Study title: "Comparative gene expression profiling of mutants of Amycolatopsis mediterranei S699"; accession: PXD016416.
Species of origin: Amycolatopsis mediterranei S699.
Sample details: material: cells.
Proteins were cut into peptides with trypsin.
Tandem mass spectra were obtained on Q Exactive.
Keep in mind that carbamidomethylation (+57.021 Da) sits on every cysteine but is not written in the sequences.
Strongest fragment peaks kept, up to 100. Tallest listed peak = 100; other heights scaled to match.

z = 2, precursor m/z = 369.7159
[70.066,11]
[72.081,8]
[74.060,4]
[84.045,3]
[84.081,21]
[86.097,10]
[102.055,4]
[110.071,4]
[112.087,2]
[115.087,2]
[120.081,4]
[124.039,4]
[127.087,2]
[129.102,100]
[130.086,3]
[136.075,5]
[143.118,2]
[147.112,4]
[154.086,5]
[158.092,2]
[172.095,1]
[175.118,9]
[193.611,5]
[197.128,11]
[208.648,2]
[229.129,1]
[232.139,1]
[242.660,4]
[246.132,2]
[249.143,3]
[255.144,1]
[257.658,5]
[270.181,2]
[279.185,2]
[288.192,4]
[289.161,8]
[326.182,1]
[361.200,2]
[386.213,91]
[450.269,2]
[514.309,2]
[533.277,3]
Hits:
1. [Gln->pyro-Glu]-QLKPGGR (high, 99%)
Mods: cyclisation to pyroglutamate on the N-terminus
Elemental formula: C32H55N11O9
Calculated monoisotopic mass: 737.4184 Da
Error: -1.6 ppm
Bond coverage: 5 of 6
Protein match: Methyltransferase (RAM_16485, A0A9R0NWE2)
Taxon: Amycolatopsis mediterranei
Interpreted peaks: 70.07 is immonium P, 84.05 is a1, 84.08 is immonium K-NH3, 86.10 is immonium L/I, 112.09 is immonium R-NH3, 158.09 is y1-NH3, 175.12 is y1, 193.61 is y4^2+, 197.13 is a2, 232.14 is y2, 249.14 is y5-NH3^2+, 257.66 is y5^2+, 289.16 is y3, 361.20 is p-NH3^2+, 386.21 is y4, 450.27 is b4, 514.31 is y5